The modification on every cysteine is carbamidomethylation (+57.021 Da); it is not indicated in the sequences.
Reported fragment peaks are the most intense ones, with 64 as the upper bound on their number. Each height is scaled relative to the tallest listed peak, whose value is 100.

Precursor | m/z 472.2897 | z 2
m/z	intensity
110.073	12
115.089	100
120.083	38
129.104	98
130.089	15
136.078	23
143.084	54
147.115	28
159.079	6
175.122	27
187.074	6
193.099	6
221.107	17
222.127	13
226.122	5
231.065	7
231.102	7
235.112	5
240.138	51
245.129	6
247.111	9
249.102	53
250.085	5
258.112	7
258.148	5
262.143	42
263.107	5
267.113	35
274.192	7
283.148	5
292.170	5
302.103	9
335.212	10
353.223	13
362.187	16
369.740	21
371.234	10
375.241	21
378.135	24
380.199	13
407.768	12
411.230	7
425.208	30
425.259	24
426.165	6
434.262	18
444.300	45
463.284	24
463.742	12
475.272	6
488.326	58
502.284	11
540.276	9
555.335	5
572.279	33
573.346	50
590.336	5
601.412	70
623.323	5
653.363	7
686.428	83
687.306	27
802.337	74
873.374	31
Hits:
- EKLEGIVR	99%
Mods: none
Chemical formula: C41H74N12O13
Explained intensity: 23%
Backbone bonds with an ion: 6 of 7
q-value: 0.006
Source protein: Endonuclease MutS2 (mutSB, A0A1D2L830)
Position in protein: 170-177
Measured neutral mass: 942.565 Da
Residues the ladder does not order: G5-I6
Fragment matches:
110.073	12	none
115.089	100	none
120.083	38	none
129.104	98	none
130.089	15	none
136.078	23	none
143.084	54	none
147.115	28	none
159.079	6	none
175.122	27	y(1)
187.074	6	none
193.099	6	none
221.107	17	none
222.127	13	none
226.122	5	none
231.065	7	none
231.102	7	none
235.112	5	none
240.138	51	b(2)-H2O
245.129	6	none
247.111	9	none
249.102	53	none
250.085	5	none
258.112	7	none
258.148	5	b(2)
262.143	42	none
263.107	5	none
267.113	35	none
274.192	7	y(2)
283.148	5	none
292.170	5	none
302.103	9	none
335.212	10	none
353.223	13	b(3)-H2O
362.187	16	none
369.740	21	none
371.234	10	b(3)
375.241	21	none
378.135	24	none
380.199	13	none
407.768	12	y(7)++
411.230	7	none
425.208	30	none
425.259	24	none
426.165	6	none
434.262	18	none
444.300	45	y(4)
463.284	24	precursor-H2O++
463.742	12	none
475.272	6	none
488.326	58	none
502.284	11	none
540.276	9	b(5)-NH3
555.335	5	y(5)-H2O
572.279	33	none
573.346	50	y(5)
590.336	5	none
601.412	70	none
623.323	5	none
653.363	7	b(6)-NH3
686.428	83	y(6)
687.306	27	none
802.337	74	none
873.374	31	none
Apparently also in the isolation window: AADDFYDK (2+, m/z 472.71): b(2) (143.084), y(1) (147.115), b(3) (258.112), y(2) (262.143), y(3) (425.208), y(4) (572.279), y(5) (687.306), y(6) (802.337), y(7) (873.374)

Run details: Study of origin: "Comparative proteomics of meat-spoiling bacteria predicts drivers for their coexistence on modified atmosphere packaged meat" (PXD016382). Sample details: material: bacterial cells; medium: meat simulation medium; time: exponential growth phase. Digestion enzyme: trypsin. Precursors were fragmented using HCD; instrument: Q Exactive HF-X.